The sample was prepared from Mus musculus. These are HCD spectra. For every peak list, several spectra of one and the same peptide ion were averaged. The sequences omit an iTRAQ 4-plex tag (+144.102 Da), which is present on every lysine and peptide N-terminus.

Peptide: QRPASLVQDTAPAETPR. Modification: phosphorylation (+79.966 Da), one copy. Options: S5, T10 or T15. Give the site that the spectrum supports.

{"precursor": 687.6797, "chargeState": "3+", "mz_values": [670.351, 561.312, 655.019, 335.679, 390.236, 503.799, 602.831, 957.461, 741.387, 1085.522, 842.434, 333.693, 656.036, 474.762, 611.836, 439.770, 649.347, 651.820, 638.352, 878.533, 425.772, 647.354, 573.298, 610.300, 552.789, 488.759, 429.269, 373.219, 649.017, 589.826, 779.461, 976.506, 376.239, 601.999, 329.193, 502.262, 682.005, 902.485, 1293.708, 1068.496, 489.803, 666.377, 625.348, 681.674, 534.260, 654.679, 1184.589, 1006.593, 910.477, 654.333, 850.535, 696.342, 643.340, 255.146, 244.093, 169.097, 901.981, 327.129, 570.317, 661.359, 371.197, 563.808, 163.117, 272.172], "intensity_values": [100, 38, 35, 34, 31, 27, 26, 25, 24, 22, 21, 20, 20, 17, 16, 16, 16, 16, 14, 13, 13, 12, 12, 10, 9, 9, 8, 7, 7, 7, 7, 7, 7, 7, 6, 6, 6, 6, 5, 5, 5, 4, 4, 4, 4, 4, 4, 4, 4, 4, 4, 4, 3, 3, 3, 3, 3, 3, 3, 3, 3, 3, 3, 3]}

It is S5, and not T10, that fits y8 at 842.434, y9 at 957.461 and y10 at 1085.522. Looking at y6^2 at 335.679, y6 at 670.351 and y9 at 957.461, the match is with S5, not with T15. The site of modification is S5; the peptide is QRPAS[Phospho]LVQDTAPAETPR.

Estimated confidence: 0.98
Peak assignments: 670.351 = y6, 561.312 = b9-H3PO4^2, 655.019 = p-H3PO4^3, 335.679 = y6^2, 390.236 = b6-H3PO4^2, 503.799 = b8-H3PO4^2, 957.461 = y9, 741.387 = y7, 1085.522 = y10, 842.434 = y8, 333.693 = b5-H3PO4^2, 611.836 = b10-H3PO4^2, 439.770 = b7-H3PO4^2, 651.820 = b10-H2O^2, 878.533 = b7-H3PO4, 647.354 = b11-H3PO4^2, 573.298 = y5, 610.300 = b9^2, 552.789 = b8^2, 488.759 = b7^2, 429.269 = b2, 373.219 = y3, 779.461 = b6-H3PO4, 976.506 = b7, 502.262 = y4, 682.005 = p-NH3^3, 1293.708 = b11-H3PO4, 1068.496 = y10-NH3, 666.377 = b5-H3PO4, 681.674 = p-H2O^3, 534.260 = y10-H2O^2, 1184.589 = y11, 1006.593 = b8-H3PO4, 696.342 = b11^2, 255.146 = y2-NH3, 244.093 = int QD, 169.097 = int PA, 371.197 = y7^2, 272.172 = y2